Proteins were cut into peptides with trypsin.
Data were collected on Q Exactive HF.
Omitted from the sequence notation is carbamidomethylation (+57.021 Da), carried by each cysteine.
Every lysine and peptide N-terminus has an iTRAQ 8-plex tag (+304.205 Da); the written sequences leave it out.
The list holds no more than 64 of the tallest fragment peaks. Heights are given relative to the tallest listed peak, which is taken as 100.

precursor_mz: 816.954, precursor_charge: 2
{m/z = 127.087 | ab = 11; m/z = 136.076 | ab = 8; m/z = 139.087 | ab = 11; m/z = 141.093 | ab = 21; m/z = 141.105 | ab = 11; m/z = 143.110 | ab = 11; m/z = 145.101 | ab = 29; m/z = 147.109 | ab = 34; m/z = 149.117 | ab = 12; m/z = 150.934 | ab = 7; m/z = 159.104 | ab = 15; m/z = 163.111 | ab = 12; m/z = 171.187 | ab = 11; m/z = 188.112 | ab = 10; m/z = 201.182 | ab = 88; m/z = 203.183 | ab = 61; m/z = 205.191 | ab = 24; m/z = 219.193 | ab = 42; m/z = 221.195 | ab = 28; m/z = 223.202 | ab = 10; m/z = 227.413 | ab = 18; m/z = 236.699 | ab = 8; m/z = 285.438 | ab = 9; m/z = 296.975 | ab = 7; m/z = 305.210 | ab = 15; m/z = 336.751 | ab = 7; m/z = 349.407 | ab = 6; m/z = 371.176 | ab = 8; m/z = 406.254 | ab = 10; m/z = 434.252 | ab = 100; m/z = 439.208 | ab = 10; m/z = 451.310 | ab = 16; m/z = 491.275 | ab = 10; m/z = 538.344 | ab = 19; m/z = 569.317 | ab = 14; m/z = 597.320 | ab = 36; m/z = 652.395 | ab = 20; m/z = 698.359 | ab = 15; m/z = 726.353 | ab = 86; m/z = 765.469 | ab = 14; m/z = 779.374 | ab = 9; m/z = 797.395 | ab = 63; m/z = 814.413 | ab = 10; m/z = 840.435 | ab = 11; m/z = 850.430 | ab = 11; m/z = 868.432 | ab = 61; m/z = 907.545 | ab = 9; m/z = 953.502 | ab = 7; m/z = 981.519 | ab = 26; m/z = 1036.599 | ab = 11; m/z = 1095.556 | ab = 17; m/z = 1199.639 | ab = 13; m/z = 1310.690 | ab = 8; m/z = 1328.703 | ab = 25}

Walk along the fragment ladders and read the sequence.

Neutral precursor mass: 1631.893 Da, from m/z 816.954 at charge 2+.

Series: y; read from: C-terminus; start: water plus a proton (19.018):
y1 451.310: +432.292 = K(+304.21)
y2 538.344: +87.034 = S
y3 652.395: +114.051 = N
y4 765.469: +113.074 = L/I
y6 907.545: +142.076 = possibly A + A
y7 1036.599: +129.054 = E
MH+ exceeds the last y ion by 596.30, corresponding to a gap that fits E + Y, after taking off the terminal +304.21 (order open)

Take a proton (1.007) as the start and read the b series from the N-terminus:
b1 434.252: +433.245 = E with the terminal +304.21
b2 597.320: +163.068 = Y
b3 726.353: +129.033 = E
b4 797.395: +71.042 = A
b5 868.432: +71.037 = A
b6 981.519: +113.087 = L/I
b7 1095.556: +114.037 = N
Subtracting water and the last b ion from MH+: 519.33 = a gap that fits K(+304.21) + S (order open)

It matches EYEAALNSK, which is 1631.898 Da by calculation. Note that the steps do not separate L from I.

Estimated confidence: 99%
Fragment annotation:
Y immonium: 136.076
tag ion: 305.210
a1: 406.254
b1: 434.252
y1: 451.310
y2: 538.344
a2: 569.317
b2: 597.320
y3: 652.395
a3: 698.359
b3: 726.353
y4: 765.469
b4-H2O: 779.374
b4: 797.395
a5: 840.435
b5-H2O: 850.430
b5: 868.432
y6: 907.545
b6: 981.519
y7: 1036.599
b7: 1095.556
y8: 1199.639